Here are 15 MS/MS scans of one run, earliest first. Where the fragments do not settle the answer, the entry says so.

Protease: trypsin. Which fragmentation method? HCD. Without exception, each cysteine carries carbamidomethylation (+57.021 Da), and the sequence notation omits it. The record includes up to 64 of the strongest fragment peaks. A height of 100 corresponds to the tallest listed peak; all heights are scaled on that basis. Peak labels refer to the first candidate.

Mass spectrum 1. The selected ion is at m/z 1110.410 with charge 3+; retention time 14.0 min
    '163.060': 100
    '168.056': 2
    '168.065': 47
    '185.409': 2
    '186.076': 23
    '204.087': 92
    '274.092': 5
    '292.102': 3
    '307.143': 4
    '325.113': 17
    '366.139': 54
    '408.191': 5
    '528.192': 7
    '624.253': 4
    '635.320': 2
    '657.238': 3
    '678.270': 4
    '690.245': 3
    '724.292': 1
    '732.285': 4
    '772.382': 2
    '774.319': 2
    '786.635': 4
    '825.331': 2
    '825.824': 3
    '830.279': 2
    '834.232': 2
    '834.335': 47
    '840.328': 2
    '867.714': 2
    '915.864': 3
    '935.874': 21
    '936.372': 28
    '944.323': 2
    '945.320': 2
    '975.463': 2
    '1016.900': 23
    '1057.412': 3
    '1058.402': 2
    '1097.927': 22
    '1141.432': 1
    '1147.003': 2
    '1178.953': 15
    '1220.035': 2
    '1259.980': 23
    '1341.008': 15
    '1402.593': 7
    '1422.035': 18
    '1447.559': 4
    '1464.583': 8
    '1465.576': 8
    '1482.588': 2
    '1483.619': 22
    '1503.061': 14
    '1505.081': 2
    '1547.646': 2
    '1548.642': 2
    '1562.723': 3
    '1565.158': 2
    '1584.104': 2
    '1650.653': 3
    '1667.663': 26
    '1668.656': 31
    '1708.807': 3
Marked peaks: 307.143 y2 +CK, 408.191 y3 +T, 635.320 y5 +NI, 772.382 y6 +H, 830.279 b7, 944.323 b8 +N, 1057.412 b9 +I, 1141.432 b10-NH3, 168.065 HexNAc-2H2O, 186.076 HexNAc-H2O, 204.087 HexNAc, 366.139 HexHexNAc, 528.192 Hex2HexNAc, 624.253 Y2+++, 678.270 Y3+++, 732.285 Y4+++, 834.335 Y1++, 935.874 Y2++, 1016.900 Y3++, 1097.927 Y4++, 1178.953 Y5++, 1464.583 Y0, 1667.663 Y1, 936.372 Y2++ iso1, 945.320 b8 iso1, 1465.576 Y0 iso1, 1668.656 Y1 iso1
Candidates:
  DSCESNHNITCK, glycosylated (about 1865 Da of glycan, composition uncertain)	90%

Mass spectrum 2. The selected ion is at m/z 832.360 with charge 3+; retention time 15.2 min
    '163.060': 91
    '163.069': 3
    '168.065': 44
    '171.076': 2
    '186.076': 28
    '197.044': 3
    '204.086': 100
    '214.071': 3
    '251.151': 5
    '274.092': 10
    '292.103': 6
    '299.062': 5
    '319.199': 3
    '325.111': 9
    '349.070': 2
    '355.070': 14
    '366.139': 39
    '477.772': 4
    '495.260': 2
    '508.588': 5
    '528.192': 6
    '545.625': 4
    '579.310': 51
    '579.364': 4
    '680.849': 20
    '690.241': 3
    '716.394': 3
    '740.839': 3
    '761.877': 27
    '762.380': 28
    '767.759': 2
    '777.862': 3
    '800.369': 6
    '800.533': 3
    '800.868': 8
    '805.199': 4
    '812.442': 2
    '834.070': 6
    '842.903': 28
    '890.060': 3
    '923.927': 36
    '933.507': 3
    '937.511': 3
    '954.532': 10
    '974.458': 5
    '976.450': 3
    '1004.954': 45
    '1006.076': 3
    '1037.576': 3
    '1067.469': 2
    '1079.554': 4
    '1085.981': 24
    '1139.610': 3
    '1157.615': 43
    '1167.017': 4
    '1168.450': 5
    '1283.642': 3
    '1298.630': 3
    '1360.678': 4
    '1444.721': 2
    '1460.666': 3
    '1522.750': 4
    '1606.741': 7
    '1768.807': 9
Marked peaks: 319.199 y3 +TAK, 251.151 b2 +HL, 168.065 HexNAc-2H2O, 186.076 HexNAc-H2O, 204.086 HexNAc, 366.139 HexHexNAc, 477.772 Y0++, 528.192 Hex2HexNAc, 579.310 Y1++, 680.849 Y2++, 761.877 Y3++, 842.903 Y4++, 923.927 Y5++, 954.532 Y0, 1157.615 Y1, 1360.678 Y2, 1522.750 Y3, 762.380 Y3++ iso1
Candidates:
  HLNGTITAK, glycosylated (about 1541 Da of glycan, composition uncertain)	90%

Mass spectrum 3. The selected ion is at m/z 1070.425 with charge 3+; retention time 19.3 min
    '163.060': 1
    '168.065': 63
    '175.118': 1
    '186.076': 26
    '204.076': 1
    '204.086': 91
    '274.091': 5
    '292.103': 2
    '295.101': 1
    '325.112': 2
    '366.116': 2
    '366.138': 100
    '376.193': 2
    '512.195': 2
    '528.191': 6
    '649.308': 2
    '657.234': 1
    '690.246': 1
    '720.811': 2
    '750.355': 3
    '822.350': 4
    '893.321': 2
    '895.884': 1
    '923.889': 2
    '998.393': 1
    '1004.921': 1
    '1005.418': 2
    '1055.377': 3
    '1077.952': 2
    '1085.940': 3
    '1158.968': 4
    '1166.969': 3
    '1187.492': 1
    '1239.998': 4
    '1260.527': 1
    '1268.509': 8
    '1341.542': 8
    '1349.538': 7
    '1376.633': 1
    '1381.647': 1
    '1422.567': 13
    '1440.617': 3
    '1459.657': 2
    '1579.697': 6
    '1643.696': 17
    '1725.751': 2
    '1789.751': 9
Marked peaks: 175.118 y1 +R, 376.193 y3 +NS, 649.308 y5 +CI, 750.355 y6 +T, 168.065 HexNAc-2H2O, 186.076 HexNAc-H2O, 204.086 HexNAc, 366.138 HexHexNAc, 512.195 HexHexNAcFuc, 528.191 Hex2HexNAc, 720.811 Y0++, 822.350 Y1++, 923.889 Y2++, 1004.921 Y3++, 1085.940 Y4++, 1166.969 Y5++, 1440.617 Y0, 1643.696 Y1, 1789.751 Y1+Fuc, 1005.418 Y3++ iso1
Candidates:
  M(+15.99)DGASNVTCINSR carrying about 1769 Da of N-glycan of unsettled composition	90%

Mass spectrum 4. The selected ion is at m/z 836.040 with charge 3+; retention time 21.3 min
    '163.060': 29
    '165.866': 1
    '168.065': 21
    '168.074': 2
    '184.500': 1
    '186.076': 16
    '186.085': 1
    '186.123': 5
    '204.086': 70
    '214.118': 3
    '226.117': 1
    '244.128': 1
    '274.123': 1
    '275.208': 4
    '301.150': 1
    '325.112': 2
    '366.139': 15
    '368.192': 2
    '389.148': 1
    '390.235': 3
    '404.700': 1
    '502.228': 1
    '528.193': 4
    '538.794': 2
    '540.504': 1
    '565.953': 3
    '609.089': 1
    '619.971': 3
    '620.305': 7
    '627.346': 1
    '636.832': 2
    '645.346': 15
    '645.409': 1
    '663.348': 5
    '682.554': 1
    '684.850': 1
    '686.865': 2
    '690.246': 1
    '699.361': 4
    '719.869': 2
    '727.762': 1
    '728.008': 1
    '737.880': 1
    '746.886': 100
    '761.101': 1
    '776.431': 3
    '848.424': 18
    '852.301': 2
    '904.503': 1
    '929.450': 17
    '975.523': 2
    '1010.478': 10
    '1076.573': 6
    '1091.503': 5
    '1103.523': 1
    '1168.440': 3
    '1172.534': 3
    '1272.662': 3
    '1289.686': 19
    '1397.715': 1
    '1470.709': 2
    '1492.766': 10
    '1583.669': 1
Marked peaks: 275.208 y2 +KK, 390.235 y3 +D, 663.348 y5 +CI, 776.431 y6 +I, 975.523 y8 +AQ, 1076.573 y9 +T, 538.794 y9++, 214.118 b2 +NV, 627.346 b6, 645.346 y5-H2O, 368.192 b4-H2O, 186.123 a2, 168.065 HexNAc-2H2O, 186.076 HexNAc-H2O, 204.086 HexNAc, 366.139 HexHexNAc, 528.193 Hex2HexNAc, 565.953 Y2+++, 619.971 Y3+++, 728.008 Y5+++, 746.886 Y1++, 848.424 Y2++, 929.450 Y3++, 1010.478 Y4++, 1091.503 Y5++, 1289.686 Y0, 1492.766 Y1, 244.128 int DK, 274.123 int IC, 301.150 int TAQ, 389.148 int CID, 620.305 Y3+++ iso1
Candidates:
  N(+1216.42)VTAQICIDKK	90%
Theoretical neutral mass: 2505.1038 Da | Intensity explained: 83%

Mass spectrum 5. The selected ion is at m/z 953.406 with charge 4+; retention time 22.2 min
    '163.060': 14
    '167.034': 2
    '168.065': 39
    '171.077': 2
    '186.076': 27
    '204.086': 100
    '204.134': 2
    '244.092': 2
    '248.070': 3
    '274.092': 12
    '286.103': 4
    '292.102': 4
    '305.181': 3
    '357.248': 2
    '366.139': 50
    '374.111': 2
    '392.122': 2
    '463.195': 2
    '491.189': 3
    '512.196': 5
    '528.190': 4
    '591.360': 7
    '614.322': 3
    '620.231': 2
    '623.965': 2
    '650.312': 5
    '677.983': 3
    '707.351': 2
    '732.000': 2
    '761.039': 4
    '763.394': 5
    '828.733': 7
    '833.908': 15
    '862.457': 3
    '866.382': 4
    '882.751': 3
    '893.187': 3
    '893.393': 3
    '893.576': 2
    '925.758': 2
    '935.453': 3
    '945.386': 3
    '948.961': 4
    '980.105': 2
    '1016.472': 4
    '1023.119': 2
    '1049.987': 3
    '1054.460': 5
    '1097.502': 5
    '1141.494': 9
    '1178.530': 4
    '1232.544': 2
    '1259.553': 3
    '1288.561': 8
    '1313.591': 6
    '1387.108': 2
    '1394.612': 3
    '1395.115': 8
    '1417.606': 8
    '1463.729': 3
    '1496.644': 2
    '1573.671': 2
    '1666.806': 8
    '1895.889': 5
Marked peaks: 650.312 y6, 763.394 y7 +L, 862.457 y8 +V, 168.065 HexNAc-2H2O, 186.076 HexNAc-H2O, 204.086 HexNAc, 274.092 NeuAc-H2O, 292.102 NeuAc, 366.139 HexHexNAc, 512.196 HexHexNAcFuc, 528.190 Hex2HexNAc, 623.965 Y2+++, 677.983 Y3+++, 732.000 Y4+++, 833.908 Y1++, 935.453 Y2++, 1016.472 Y3++, 1097.502 Y4++, 1178.530 Y5++, 1463.729 Y0, 1666.806 Y1, 244.092 int EN
Candidates:
  SEN(+2344.87)ASLVLSSSNQK isolated at M+2	90%
Theoretical neutral mass: 3807.5938 Da | Intensity explained: 66%

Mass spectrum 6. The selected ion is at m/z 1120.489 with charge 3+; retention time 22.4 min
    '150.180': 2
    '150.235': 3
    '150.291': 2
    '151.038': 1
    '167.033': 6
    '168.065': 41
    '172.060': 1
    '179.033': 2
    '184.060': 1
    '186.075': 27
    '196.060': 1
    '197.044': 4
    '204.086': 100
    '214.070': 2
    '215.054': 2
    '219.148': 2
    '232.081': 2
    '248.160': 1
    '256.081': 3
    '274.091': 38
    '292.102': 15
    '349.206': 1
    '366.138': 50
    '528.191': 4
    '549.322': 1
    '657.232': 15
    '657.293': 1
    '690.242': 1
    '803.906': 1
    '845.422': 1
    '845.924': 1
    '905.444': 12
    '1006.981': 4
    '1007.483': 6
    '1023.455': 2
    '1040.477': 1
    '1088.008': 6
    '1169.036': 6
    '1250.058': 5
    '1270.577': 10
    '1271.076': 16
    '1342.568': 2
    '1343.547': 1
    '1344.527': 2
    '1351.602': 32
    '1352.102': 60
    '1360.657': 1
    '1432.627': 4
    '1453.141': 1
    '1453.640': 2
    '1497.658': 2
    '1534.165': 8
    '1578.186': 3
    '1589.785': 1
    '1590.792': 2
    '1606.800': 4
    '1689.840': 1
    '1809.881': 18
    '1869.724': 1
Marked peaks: 248.160 y2 +TK, 349.206 y3 +T, 549.322 y5 +SL, 1360.657 y13, 657.293 b6, 1040.477 b10-H2O, 219.148 a2, 168.065 HexNAc-2H2O, 186.075 HexNAc-H2O, 204.086 HexNAc, 274.091 NeuAc-H2O, 292.102 NeuAc, 366.138 HexHexNAc, 528.191 Hex2HexNAc, 657.232 HexHexNAcNeuAc, 803.906 Y0++, 905.444 Y1++, 1006.981 Y2++, 1088.008 Y3++, 1169.036 Y4++, 1250.058 Y5++, 1606.800 Y0, 1809.881 Y1, 1007.483 Y2++ iso1
Candidates:
  FVEGSHN(+1751.62)STVSLTTK isolated at M+1	90%
Theoretical neutral mass: 3357.4241 Da | Intensity explained: 66%

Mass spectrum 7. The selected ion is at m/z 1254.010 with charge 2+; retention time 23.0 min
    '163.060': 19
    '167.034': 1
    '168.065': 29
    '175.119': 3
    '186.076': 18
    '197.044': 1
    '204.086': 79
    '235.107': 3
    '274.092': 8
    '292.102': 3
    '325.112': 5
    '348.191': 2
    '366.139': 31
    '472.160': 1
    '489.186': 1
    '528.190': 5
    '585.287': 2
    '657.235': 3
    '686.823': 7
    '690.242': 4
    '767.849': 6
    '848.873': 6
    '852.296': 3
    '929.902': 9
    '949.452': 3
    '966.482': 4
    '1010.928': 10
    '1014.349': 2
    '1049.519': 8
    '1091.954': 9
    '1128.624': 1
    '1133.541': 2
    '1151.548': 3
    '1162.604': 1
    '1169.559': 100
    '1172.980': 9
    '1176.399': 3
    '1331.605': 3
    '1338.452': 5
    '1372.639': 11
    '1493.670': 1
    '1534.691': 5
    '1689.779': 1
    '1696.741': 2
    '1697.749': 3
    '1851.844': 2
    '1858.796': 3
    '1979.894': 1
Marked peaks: 175.119 y1 +R, 235.107 b2 +YA, 348.191 b3 +L, 489.186 y4-NH3, 168.065 HexNAc-2H2O, 186.076 HexNAc-H2O, 204.086 HexNAc, 366.139 HexHexNAc, 528.190 Hex2HexNAc, 585.287 Y1++, 686.823 Y2++, 767.849 Y3++, 848.873 Y4++, 929.902 Y5++, 966.482 Y0, 1169.559 Y1, 1372.639 Y2, 1534.691 Y3, 1696.741 Y4, 1858.796 Y5, 1697.749 Y4 iso1
Candidates:
  YALLCGNR carrying about 1541 Da of N-glycan of unsettled composition	90%

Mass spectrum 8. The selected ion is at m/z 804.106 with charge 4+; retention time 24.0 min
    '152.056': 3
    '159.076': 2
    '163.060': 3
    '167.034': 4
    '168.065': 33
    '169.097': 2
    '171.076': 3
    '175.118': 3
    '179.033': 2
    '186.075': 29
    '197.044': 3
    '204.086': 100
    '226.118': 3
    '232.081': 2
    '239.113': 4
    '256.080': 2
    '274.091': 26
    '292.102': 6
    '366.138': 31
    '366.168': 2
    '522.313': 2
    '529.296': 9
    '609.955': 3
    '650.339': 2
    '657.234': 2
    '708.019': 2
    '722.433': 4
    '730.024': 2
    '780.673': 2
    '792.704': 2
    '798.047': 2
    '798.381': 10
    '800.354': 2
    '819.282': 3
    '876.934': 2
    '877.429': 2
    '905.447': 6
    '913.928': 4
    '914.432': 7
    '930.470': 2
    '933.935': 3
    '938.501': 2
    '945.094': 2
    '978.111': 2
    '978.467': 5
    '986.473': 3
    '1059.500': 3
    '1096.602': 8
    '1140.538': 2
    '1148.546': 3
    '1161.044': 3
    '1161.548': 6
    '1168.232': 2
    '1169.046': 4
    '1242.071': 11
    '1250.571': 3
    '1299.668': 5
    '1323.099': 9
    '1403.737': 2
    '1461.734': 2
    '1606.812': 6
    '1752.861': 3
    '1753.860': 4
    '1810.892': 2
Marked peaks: 175.118 y1 +R, 522.313 y4 +PHL, 722.433 y6 +LS, 938.501 y8 +TD, 239.113 b2 +TH, 168.065 HexNAc-2H2O, 186.075 HexNAc-H2O, 204.086 HexNAc, 366.138 HexHexNAc, 876.934 Y1+Fuc++, 905.447 Y2++, 986.473 Y3++, 1403.737 Y0, 1606.812 Y1, 1752.861 Y1+Fuc, 877.429 Y1+Fuc++ iso1, 1753.860 Y1+Fuc iso1
Candidates:
  THNLTDLSPHLR, glycosylated (about 1810 Da of glycan, composition uncertain)	90%

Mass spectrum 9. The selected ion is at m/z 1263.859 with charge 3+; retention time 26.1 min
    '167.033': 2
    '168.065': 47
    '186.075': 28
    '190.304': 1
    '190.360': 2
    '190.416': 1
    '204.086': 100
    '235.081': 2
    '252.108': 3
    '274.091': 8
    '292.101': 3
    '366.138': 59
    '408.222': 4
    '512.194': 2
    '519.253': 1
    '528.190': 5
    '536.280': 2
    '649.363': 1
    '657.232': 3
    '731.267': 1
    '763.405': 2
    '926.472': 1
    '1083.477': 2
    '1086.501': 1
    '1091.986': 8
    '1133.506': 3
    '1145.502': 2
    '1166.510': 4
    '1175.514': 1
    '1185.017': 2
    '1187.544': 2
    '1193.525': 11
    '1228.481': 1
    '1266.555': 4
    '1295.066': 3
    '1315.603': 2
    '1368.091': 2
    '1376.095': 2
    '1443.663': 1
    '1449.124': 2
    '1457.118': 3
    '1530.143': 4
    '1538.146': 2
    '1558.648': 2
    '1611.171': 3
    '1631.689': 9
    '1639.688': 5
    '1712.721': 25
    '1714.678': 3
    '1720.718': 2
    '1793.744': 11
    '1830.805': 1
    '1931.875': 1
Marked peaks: 408.222 y4, 536.280 y5 +Q, 649.363 y6 +L, 763.405 y7 +N, 926.472 y8 +Y, 1086.501 y9 +C, 1187.544 y10 +T, 1315.603 y11 +Q, 1443.663 y12 +Q, 1830.805 y15 +CNL, 1931.875 y16 +T, 252.108 b2 +NH, 519.253 y5-NH3, 235.081 b2-NH3, 168.065 HexNAc-2H2O, 186.075 HexNAc-H2O, 204.086 HexNAc, 366.138 HexHexNAc, 512.194 HexHexNAcFuc, 528.190 Hex2HexNAc, 1091.986 Y0++, 1193.525 Y1++, 1266.555 Y1+Fuc++, 1295.066 Y2++, 1368.091 Y2+Fuc++, 1376.095 Y3++, 1457.118 Y4++, 1538.146 Y5++
Candidates:
  NHTCNLQQTCYNLQGGFK with an N-glycan of about 1607 Da, composition not settled	90%

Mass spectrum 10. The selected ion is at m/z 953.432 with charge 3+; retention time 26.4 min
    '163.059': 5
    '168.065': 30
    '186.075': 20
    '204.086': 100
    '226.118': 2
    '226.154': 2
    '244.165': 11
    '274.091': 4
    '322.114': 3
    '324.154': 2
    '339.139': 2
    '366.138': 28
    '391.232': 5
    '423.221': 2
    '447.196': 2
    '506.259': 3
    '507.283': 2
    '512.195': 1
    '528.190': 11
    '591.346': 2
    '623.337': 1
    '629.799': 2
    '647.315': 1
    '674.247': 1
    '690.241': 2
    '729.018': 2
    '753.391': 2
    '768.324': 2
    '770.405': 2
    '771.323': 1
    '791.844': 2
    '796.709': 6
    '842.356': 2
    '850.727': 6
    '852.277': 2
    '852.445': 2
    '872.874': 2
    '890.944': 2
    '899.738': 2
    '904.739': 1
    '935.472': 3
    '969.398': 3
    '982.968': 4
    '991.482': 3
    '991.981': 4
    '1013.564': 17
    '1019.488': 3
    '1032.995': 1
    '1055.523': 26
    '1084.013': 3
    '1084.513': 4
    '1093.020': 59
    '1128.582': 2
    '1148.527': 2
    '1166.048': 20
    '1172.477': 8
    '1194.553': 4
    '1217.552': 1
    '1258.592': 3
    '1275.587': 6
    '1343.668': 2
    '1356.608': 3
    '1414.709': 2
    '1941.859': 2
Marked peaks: 244.165 y2 +PK, 391.232 y3 +F, 591.346 y5 +TV, 1013.564 y9, 507.283 y9++, 1128.582 y10 +D, 1343.668 y12 +TN, 1414.709 y13 +A, 890.944 y16++ +HTQ, 339.139 b3 +SNH, 969.398 b9, 226.154 y2-H2O, 322.114 b3-NH3, 168.065 HexNAc-2H2O, 186.075 HexNAc-H2O, 204.086 HexNAc, 366.138 HexHexNAc, 512.195 HexHexNAcFuc, 528.190 Hex2HexNAc, 729.018 Y1+++, 796.709 Y2+++, 850.727 Y3+++, 904.739 Y4+++, 991.482 Y0++, 1093.020 Y1++, 1166.048 Y1+Fuc++, 1194.553 Y2++, 1275.587 Y3++, 1356.608 Y4++, 324.154 int PPE, 423.221 int PPEV, 623.337 int PPEVTV, 991.981 Y0++ iso1
Candidates:
  SNHTQATNDPPEVTVFPK with an N-glycan of about 876 Da, composition not settled	90%

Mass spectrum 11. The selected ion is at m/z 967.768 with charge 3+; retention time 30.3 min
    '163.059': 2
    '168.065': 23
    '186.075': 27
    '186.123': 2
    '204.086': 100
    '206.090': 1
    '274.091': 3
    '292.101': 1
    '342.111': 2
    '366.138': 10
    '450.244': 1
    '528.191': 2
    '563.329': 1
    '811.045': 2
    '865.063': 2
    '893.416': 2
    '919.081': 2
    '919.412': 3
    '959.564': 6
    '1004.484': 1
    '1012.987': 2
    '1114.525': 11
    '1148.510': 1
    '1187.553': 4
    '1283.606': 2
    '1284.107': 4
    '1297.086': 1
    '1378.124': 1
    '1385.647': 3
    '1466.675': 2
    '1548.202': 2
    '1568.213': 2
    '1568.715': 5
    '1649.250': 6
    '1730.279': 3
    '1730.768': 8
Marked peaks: nothing assigned
Candidates: no reliable match

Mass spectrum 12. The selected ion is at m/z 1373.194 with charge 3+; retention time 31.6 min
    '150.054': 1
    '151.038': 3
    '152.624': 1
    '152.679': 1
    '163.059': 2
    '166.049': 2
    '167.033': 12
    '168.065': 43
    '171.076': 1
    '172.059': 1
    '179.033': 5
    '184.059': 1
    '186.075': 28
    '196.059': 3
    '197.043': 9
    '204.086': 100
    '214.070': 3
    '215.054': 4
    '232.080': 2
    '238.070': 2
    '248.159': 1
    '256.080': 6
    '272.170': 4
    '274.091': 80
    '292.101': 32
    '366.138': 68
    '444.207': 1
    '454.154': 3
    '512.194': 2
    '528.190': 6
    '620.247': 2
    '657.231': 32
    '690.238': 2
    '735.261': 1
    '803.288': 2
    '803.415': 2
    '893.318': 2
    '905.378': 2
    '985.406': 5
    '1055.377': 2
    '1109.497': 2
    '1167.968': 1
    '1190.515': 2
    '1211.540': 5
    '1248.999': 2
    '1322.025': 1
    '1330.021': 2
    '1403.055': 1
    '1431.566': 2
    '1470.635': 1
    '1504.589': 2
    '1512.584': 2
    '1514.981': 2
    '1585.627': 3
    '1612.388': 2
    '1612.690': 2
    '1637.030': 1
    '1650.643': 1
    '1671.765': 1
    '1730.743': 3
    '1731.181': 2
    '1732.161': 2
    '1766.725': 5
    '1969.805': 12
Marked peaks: nothing assigned
Candidates: unassigned

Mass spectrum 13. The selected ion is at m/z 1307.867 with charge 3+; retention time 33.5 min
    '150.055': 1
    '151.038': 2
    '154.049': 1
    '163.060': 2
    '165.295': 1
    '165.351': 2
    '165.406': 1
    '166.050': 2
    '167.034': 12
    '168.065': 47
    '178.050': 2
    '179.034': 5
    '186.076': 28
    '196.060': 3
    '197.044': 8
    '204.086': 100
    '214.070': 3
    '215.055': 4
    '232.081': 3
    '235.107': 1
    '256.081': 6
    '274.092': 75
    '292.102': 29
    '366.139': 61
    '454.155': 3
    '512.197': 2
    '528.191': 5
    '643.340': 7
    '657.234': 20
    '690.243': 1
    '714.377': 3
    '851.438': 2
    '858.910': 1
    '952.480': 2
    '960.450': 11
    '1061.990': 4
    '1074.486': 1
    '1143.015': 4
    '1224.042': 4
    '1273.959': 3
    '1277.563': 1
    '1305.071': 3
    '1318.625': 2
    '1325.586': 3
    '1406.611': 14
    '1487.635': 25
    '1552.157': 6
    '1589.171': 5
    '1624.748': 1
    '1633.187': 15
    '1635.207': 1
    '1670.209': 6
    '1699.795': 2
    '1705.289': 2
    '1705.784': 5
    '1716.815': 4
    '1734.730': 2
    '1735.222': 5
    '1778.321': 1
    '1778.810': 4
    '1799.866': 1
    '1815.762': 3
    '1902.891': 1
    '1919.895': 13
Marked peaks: 643.340 y6, 714.377 y7 +A, 851.438 y8 +H, 952.480 y9 +T, 235.107 b2 +SF, 1074.486 b9, 1325.586 b12-NH3, 168.065 HexNAc-2H2O, 186.076 HexNAc-H2O, 204.086 HexNAc, 274.092 NeuAc-H2O, 292.102 NeuAc, 366.139 HexHexNAc, 528.191 Hex2HexNAc, 657.234 HexHexNAcNeuAc, 858.910 Y0++, 960.450 Y1++, 1061.990 Y2++, 1143.015 Y3++, 1224.042 Y4++, 1305.071 Y5++, 1716.815 Y0, 1919.895 Y1
Candidates:
  SFMVNWTHAPGNVEK, glycosylated (about 2205 Da of glycan, composition uncertain)	90%

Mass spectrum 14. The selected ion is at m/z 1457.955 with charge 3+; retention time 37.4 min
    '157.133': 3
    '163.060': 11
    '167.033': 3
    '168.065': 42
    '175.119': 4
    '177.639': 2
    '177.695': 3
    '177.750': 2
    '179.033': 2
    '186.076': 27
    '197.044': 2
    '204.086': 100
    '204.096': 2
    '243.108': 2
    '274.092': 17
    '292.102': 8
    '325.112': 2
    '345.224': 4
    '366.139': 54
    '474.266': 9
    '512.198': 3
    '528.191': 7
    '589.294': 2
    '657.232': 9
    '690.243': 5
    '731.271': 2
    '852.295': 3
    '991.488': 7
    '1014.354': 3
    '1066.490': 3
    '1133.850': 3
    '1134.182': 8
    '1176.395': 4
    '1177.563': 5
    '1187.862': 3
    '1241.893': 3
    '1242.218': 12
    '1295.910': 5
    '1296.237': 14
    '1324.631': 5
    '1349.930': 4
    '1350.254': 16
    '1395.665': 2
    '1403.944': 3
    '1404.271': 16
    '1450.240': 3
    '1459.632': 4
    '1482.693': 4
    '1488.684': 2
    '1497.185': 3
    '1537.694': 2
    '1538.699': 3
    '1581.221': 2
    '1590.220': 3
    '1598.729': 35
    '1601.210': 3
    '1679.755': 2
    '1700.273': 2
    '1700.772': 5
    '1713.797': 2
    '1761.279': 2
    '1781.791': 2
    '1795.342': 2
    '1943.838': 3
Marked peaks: 175.119 y1 +R, 345.224 y3 +GI, 474.266 y4 +E, 589.294 y5 +D, 991.488 y9, 1177.563 y10 +W, 1324.631 y11 +F, 1395.665 y12 +A, 1482.693 y13 +S, 157.133 a2, 168.065 HexNAc-2H2O, 186.076 HexNAc-H2O, 204.086 HexNAc, 366.139 HexHexNAc, 528.191 Hex2HexNAc, 1133.850 Y2+++, 1187.862 Y3+++, 1241.893 Y4+++, 1295.910 Y5+++, 1497.185 Y0++, 1700.273 Y2++, 243.108 int NQ, 1134.182 Y2+++ iso1, 1296.237 Y5+++ iso1, 1700.772 Y2++ iso1
Candidates:
  AINQGNYGWQAGNHSAFWGMTLDEGIR carrying about 1378 Da of N-glycan of unsettled composition	90%

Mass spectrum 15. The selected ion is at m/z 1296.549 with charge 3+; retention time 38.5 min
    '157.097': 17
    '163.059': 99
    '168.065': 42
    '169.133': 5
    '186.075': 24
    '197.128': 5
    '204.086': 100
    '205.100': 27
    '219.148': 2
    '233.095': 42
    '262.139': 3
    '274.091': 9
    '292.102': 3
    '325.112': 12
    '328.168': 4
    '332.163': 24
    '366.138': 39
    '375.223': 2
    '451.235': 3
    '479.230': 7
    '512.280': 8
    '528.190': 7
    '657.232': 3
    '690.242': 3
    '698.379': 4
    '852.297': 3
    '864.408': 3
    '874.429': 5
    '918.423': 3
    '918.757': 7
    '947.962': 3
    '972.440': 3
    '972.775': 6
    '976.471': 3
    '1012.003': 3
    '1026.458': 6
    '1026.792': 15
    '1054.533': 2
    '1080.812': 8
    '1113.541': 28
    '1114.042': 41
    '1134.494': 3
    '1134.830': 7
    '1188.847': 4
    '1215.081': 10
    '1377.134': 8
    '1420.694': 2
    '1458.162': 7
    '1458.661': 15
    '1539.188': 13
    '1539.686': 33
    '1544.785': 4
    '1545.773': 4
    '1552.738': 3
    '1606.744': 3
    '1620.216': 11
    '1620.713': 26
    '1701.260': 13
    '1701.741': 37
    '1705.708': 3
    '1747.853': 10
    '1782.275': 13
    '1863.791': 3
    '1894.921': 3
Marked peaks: 262.139 y2 +DK, 375.223 y3 +I, 512.280 y4 +H, 698.379 y6 +SV, 1544.785 y13, 233.095 b2 +TM, 332.163 b3 +V, 479.230 b4 +F, 205.100 a2, 451.235 a4, 168.065 HexNAc-2H2O, 186.075 HexNAc-H2O, 204.086 HexNAc, 366.138 HexHexNAc, 528.190 Hex2HexNAc, 864.408 Y3+++, 918.423 Y4+++, 972.440 Y5+++, 1012.003 Y0++, 1113.541 Y1++, 1215.081 Y2++, 1377.134 Y4++, 1458.162 Y5++, 169.133 int PV-CO, 197.128 int PV, 328.168 int PVM, 918.757 Y4+++ iso1, 972.775 Y5+++ iso1, 1114.042 Y1++ iso1, 1458.661 Y5++ iso1
Candidates:
  TMVFPVMYLNESVHIDK with an N-glycan of about 1865 Da, composition not settled	90%